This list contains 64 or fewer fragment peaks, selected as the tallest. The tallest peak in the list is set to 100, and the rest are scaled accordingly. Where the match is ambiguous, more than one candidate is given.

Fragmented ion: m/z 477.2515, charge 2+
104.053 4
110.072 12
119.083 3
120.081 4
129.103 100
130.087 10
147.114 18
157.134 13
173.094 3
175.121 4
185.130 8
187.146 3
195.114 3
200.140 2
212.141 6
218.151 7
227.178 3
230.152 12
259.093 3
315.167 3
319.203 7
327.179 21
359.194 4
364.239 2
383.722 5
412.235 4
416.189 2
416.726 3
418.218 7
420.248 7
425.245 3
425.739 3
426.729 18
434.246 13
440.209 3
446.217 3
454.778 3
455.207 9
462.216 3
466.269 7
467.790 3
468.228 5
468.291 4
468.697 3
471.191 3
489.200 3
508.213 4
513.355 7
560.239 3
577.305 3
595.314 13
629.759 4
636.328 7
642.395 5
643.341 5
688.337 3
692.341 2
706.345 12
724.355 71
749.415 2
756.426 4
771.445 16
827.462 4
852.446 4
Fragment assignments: y1 +K at 147.11, y2 +A at 218.15, y3 +T at 319.20, y4 +F at 466.27, y5 +E at 595.31, y6 +E at 724.36, y7 +K at 852.45, y7²⁺ at 426.73, b2 +TK at 230.15, b3 +E at 359.19, y1-H2O at 129.10, y1-NH3 at 130.09, y2-H2O at 200.14, y5-H2O at 577.31, y6-H2O at 706.35, y7-NH3²⁺ at 418.22, b2-H2O at 212.14, imm. F at 120.08
What it could be:
1) TKEEFTAK: 0.99
Mass error: +2.0 ppm
Bonds covered: 7 of 7
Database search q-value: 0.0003
Protein: Calcium-binding protein (C3Y92_19120, A0A4P6HQY9)
Position in protein: 52-59
Precursor neutral mass: 952.488 Da

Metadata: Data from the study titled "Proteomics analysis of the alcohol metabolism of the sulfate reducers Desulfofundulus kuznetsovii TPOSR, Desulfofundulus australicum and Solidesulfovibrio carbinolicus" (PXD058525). Sample details: material: cells; genotype: wild type; treatment: electron donor: ethanol; dose: 20 mM; medium: sulfate basal medium with cobalt and vitamin B12; time: mid-exponential phase. Proteins were cut into peptides with trypsin. Acquisition details: instrument Orbitrap Exploris 480, fragmentation HCD.